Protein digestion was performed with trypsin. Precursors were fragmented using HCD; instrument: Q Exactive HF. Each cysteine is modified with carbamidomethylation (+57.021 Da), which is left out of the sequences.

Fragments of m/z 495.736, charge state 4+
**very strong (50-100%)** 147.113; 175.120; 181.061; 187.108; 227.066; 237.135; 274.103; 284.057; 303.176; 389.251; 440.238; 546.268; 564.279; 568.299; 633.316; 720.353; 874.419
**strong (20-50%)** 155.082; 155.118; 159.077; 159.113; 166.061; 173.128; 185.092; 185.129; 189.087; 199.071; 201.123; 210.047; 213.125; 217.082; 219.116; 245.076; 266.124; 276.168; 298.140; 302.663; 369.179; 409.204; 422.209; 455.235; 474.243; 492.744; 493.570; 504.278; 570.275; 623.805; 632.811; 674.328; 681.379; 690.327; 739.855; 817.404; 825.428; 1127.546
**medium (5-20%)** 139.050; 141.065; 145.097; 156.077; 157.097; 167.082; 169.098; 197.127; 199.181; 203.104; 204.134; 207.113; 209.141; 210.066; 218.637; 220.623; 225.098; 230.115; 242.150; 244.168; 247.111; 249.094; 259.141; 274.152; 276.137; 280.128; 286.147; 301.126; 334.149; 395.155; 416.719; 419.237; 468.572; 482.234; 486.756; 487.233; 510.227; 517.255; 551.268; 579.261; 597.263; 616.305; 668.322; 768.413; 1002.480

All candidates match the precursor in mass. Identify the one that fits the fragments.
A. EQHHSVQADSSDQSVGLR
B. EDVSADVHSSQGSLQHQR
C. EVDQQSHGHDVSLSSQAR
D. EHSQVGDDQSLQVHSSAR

EDVSADVHSSQGSLQHQR, option B.

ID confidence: confident
What each peak is: y1+ at 175.12, a2+ at 217.08, y3++ at 220.62, b2-H2O+ at 227.07, b2+ at 245.08, int(SAD) at 274.10, y4-NH3++ at 276.14, y2-NH3+ at 286.15, y2+ at 303.18, y11+++ at 422.21, y3+ at 440.24, y12+++ at 455.24, y13+++ at 493.57, y14+++ at 517.26, y15+++ at 546.27, y4-NH3+ at 551.27, y10++ at 564.28, y4+ at 568.30, y11-H2O++ at 623.81, y11++ at 632.81, y11++ isotope at 633.32, y5+ at 681.38, y13++ at 739.86, y6+ at 768.41, y7+ at 825.43, y10+ at 1127.55